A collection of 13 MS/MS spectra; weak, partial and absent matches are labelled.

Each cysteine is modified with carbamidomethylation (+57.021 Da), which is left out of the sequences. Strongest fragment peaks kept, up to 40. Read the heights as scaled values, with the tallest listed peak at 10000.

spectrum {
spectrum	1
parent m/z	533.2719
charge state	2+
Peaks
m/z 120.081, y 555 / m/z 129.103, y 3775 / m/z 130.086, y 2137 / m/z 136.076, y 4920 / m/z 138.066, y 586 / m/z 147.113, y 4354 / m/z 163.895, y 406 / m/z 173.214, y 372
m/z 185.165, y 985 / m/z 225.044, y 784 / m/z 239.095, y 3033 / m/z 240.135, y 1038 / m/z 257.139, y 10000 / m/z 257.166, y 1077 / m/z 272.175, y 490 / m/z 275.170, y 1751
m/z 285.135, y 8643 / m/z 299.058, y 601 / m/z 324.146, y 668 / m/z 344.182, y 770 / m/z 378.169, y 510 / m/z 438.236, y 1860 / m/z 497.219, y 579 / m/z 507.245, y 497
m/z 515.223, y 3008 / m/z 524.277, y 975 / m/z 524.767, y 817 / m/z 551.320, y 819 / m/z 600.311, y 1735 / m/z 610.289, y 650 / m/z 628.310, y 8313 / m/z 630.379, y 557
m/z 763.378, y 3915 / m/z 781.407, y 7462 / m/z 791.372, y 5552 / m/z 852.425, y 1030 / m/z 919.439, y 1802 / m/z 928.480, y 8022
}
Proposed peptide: HFTELYQK (confidence 99%)
Assigned peaks:
147.113 y1
275.170 y2
438.236 y3
551.320 y4
781.407 y6
928.480 y7
285.135 b2
515.223 b4
628.310 b5
791.372 b6
919.439 b7
129.103 y1-H2O
130.086 y1-NH3
497.219 b4-H2O
257.139 a2
600.311 a5
763.378 a6
344.182 int. TEL
378.169 int. FTE
507.245 int. TELY
120.081 imm F
136.076 imm Y

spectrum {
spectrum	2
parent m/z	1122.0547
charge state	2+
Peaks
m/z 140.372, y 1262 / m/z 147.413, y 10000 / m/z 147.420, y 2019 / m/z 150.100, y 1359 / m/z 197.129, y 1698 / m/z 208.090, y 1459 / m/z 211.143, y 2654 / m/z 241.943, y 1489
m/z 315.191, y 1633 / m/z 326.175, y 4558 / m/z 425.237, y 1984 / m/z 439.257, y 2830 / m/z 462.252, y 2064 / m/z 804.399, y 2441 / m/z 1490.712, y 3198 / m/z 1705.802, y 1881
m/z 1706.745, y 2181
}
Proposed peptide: LPVEVNTEESQNVNVESEVK (confidence 90%)
Assigned peaks:
462.252 y4
804.399 y7
1490.712 y13
1705.802 y15
211.143 b2
439.257 b4
425.237 int. PVEV

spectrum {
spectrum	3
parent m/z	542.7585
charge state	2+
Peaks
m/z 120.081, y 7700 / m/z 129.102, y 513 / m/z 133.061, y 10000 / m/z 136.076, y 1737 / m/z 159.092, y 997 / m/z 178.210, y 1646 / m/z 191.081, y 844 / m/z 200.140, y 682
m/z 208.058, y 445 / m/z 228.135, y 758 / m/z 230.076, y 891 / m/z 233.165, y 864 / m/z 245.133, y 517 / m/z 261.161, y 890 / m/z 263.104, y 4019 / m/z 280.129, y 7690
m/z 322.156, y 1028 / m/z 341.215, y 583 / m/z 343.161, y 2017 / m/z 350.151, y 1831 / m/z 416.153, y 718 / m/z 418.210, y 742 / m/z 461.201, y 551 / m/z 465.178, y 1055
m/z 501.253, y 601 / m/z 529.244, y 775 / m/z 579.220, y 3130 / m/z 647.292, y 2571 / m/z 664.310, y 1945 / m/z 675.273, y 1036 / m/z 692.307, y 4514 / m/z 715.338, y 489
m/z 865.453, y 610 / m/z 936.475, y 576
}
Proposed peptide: YWDNIIFN (confidence 99%)
Assigned peaks:
133.061 y1
280.129 y2
350.151 b2
465.178 b3
579.220 b4
692.307 b5
263.104 y2-NH3
675.273 b5-NH3
322.156 a2
664.310 a5
200.140 int. NI-CO
228.135 int. NI
230.076 int. DN
233.165 int. IF-CO
261.161 int. IF
343.161 int. DNI
529.244 int. WDNI
120.081 imm F
136.076 imm Y
159.092 imm W

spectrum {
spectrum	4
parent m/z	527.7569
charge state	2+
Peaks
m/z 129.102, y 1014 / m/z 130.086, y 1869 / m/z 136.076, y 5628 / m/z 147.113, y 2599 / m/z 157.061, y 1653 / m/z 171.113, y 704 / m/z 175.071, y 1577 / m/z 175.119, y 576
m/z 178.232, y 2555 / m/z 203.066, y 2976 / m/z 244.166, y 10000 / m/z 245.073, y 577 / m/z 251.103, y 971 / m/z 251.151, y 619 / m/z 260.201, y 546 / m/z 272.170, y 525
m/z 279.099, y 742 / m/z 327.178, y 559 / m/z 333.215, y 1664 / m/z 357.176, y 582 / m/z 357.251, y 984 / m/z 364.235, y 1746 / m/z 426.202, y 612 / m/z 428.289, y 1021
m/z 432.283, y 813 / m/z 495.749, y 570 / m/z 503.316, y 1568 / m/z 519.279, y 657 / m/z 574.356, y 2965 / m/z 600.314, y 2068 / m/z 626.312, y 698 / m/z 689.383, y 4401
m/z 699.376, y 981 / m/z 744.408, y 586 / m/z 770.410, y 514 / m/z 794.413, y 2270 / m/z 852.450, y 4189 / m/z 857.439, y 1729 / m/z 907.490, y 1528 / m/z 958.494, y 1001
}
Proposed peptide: SDYDAAVSVK (confidence 99%)
Assigned peaks:
147.113 y1
333.215 y3
432.283 y4
503.316 y5
574.356 y6
689.383 y7
852.450 y8
203.066 b2
129.102 y1-H2O
130.086 y1-NH3
175.071 a2
171.113 int. AV
251.103 int. DY-CO
279.099 int. DY
357.176 int. DAAV
136.076 imm Y

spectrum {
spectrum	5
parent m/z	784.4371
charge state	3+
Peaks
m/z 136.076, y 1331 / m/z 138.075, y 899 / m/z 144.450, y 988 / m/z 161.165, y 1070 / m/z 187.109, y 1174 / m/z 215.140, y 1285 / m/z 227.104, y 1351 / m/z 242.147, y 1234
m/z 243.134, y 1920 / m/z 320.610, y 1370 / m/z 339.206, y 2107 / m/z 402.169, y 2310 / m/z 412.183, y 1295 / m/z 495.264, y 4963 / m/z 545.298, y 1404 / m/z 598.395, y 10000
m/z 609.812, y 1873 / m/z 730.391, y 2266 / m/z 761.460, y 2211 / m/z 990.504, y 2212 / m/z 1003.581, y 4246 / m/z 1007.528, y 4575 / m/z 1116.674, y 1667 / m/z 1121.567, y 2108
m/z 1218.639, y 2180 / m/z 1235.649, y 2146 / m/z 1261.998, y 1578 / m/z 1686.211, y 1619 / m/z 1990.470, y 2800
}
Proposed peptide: QVIRPPNSDVELELYPLQLK (confidence 90%)
Assigned peaks:
598.395 y5
761.460 y6
1003.581 y8
1116.674 y9
1007.528 b9
1235.649 b11
990.504 b9-NH3
495.264 b9-H2O(2+)
545.298 b10-NH3(2+)
609.812 b11-NH3(2+)
730.391 b13-H2O(2+)
215.140 int. EL-CO
243.134 int. EL
339.206 int. PLQ
136.076 imm Y

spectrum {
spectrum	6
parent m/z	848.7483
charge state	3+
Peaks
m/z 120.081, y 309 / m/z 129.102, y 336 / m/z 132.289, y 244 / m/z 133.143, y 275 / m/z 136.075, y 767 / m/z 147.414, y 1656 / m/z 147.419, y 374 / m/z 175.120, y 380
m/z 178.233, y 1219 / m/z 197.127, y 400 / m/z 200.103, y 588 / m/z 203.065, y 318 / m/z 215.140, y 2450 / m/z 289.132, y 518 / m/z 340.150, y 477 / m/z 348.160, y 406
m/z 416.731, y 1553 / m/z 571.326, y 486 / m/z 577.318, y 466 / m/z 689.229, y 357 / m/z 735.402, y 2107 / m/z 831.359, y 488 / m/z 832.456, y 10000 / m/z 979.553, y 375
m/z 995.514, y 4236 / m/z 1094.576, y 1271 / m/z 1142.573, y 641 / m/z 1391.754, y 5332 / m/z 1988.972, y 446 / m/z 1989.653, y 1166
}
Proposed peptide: ELDSSDFACKPSIVYPSASTTLR (confidence 90%)
Assigned peaks:
175.120 y1
735.402 y7
832.456 y8
416.731 y8(2+)
995.514 y9
1094.576 y10
1391.754 y13
340.150 b3-H2O
215.140 a2
203.065 int. DS
289.132 int. CK
120.081 imm F
136.075 imm Y

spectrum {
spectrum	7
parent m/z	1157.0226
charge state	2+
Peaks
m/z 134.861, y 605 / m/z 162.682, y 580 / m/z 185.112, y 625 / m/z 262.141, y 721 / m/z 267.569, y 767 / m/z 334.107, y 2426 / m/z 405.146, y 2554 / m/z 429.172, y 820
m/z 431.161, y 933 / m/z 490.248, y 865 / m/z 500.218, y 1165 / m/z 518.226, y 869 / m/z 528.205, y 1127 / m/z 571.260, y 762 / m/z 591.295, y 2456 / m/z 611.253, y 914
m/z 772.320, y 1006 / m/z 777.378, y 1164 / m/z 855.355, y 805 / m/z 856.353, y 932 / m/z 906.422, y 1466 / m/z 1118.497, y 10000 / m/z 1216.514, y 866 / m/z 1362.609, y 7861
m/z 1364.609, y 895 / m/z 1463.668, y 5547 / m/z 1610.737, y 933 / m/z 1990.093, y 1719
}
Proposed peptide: ASMDLANFTPFPDEWTVEDK (confidence 99%)
Assigned peaks:
262.141 y2
490.248 y4
591.295 y5
777.378 y6
906.422 y7
1118.497 y9
1362.609 y11
1463.668 y12
1610.737 y13
405.146 b4
518.226 b5
500.218 b5-H2O
571.260 b6-H2O
334.107 int. SMD
528.205 int. PDEW

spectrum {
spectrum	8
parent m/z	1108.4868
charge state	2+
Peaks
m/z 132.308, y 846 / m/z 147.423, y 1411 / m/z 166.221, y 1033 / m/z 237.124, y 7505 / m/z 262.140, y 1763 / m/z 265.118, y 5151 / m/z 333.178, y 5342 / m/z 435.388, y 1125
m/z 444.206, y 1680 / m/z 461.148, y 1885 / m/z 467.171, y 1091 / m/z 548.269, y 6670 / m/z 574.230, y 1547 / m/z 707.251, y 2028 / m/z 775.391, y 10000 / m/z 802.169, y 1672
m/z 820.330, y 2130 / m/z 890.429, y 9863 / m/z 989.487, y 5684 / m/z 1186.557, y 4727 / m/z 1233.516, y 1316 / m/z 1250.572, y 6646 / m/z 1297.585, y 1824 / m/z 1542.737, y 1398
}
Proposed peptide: TYTDEDLQNM(+15.99)VDGGLSQADK (confidence 90%)
Assigned peaks:
262.140 y2
333.178 y3
548.269 y5
775.391 y8
890.429 y9
989.487 y10
1250.572 y12
265.118 b2
444.206 y4-NH3
1542.737 y15-CH4SO
707.251 b6-H2O
820.330 b7-H2O
237.124 a2

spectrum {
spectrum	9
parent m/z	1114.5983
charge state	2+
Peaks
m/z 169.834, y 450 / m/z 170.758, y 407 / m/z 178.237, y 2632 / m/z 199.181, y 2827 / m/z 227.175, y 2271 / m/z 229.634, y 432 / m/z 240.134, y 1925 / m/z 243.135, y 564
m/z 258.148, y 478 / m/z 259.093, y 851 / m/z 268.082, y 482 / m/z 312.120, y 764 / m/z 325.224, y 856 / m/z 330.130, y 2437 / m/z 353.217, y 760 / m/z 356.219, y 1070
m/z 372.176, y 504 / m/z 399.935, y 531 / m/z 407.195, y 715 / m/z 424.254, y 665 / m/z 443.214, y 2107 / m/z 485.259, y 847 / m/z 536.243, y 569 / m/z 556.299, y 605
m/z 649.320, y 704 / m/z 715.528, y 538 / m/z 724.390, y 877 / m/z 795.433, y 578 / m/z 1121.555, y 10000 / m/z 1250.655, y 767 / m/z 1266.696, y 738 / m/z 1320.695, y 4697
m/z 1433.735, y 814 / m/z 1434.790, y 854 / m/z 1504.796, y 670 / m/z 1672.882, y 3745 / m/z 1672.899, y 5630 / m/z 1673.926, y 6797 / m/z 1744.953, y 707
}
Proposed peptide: IIEEAPAAIAKPEVFIEMEK (confidence 99%)
Assigned peaks:
407.195 y3
536.243 y4
649.320 y5
1121.555 y9
1320.695 y11
1504.796 y13
1672.899 y15
227.175 b2
356.219 b3
485.259 b4
556.299 b5
724.390 b7
795.433 b8
258.148 y2-H2O
199.181 a2
240.134 int. APA
243.135 int. IE
259.093 int. EE
312.120 int. EEA-H2O
330.130 int. EEA
353.217 int. PAAI
372.176 int. IEE
424.254 int. PAAIA
443.214 int. IEEA

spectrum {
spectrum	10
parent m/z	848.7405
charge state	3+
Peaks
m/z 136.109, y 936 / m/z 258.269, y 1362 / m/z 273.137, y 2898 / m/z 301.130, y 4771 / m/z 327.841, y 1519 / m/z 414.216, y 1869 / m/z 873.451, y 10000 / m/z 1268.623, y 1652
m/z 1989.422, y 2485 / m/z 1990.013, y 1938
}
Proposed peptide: NWISSPTPLDTPM(+15.99)NTPEFDIPR (confidence 60%)
Assigned peaks:
873.451 y7
301.130 b2
414.216 b3
1268.623 y11-CH4SO
273.137 a2

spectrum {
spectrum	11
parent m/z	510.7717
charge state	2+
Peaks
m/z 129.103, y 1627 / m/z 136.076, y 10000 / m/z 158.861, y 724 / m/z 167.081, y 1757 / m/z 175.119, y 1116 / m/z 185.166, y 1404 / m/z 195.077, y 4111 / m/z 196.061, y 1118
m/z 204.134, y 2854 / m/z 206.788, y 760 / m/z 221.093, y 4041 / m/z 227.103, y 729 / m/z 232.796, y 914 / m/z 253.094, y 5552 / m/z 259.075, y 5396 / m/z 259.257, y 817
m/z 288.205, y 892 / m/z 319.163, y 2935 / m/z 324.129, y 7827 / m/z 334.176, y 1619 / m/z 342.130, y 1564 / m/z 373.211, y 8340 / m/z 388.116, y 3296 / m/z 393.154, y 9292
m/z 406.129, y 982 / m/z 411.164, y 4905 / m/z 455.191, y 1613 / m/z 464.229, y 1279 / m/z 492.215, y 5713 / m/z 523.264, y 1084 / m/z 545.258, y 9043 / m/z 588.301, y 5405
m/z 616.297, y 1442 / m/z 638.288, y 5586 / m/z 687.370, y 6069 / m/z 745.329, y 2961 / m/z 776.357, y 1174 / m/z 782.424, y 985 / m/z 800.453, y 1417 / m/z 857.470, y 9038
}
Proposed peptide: YGLVSQPEK (confidence 99%)
Assigned peaks:
373.211 y3
588.301 y5
687.370 y6
800.453 y7
857.470 y8
221.093 b2
334.176 b3
129.103 y1-H2O
136.076 imm Y

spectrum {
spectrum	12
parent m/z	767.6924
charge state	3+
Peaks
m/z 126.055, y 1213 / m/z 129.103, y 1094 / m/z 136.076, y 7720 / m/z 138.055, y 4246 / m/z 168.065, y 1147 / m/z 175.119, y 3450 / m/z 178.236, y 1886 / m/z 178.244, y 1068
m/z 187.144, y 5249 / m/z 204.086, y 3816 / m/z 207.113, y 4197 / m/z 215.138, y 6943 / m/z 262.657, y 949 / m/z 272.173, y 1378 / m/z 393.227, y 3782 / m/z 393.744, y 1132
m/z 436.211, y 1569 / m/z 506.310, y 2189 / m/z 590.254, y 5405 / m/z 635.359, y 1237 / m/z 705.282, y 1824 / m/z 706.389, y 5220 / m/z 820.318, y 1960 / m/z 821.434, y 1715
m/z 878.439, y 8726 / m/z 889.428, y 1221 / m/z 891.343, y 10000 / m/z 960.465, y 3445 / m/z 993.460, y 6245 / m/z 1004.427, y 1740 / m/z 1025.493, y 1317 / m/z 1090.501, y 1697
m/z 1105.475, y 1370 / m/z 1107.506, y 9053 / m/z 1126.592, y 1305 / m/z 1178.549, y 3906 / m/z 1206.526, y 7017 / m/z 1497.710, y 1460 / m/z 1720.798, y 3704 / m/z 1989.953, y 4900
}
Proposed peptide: TKEENSVTAYANDGDAEIFAR (confidence 99%)
Assigned peaks:
175.119 y1
393.227 y3
506.310 y4
635.359 y5
706.389 y6
878.439 y8
993.460 y9
1107.506 y10
1178.549 y11
889.428 b8
960.465 b9
436.211 b8-H2O(2+)
136.076 imm Y

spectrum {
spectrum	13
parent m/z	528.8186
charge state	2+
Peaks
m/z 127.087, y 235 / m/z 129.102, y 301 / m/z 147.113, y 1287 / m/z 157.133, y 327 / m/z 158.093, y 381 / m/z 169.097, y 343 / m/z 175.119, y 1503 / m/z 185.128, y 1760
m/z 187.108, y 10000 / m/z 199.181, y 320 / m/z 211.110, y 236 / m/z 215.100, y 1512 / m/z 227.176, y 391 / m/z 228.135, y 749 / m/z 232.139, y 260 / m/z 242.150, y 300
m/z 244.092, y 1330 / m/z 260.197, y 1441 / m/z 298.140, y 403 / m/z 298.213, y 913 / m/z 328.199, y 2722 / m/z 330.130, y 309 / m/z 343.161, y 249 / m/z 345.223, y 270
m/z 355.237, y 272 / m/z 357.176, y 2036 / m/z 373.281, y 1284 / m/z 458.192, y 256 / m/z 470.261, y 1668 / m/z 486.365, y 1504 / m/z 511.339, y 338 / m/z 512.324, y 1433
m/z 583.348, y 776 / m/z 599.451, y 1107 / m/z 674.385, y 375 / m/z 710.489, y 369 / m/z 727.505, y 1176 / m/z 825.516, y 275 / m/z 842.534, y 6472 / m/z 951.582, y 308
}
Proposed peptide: DVDQIIILK (confidence 99%)
Assigned peaks:
147.113 y1
260.197 y2
373.281 y3
486.365 y4
599.451 y5
727.505 y6
842.534 y7
215.100 b2
330.130 b3
458.192 b4
129.102 y1-H2O
825.516 y7-NH3
187.108 a2
199.181 int. II-CO
227.176 int. II
242.150 int. QI
244.092 int. DQ
343.161 int. VDQ
355.237 int. QII
357.176 int. DQI
470.261 int. DQII

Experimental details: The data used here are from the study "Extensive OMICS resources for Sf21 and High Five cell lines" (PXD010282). Species listed for the study: Spodoptera frugiperda and Trichoplusia ni. Cell pellets lysed by sonication in RapiGest, reduced/alkylated, TCA precipitated, LysC/trypsin digested, HLB desalted, offline high-pH RP fractionation into 10 pooled fractions; nanoLC-MS/MS DDA HCD on Orbitrap Fusion Lumos. The proteins underwent trypsin digestion. These are deconvoluted peaks, so an ion of higher charge, the precursor included, can appear at its 1+ m/z.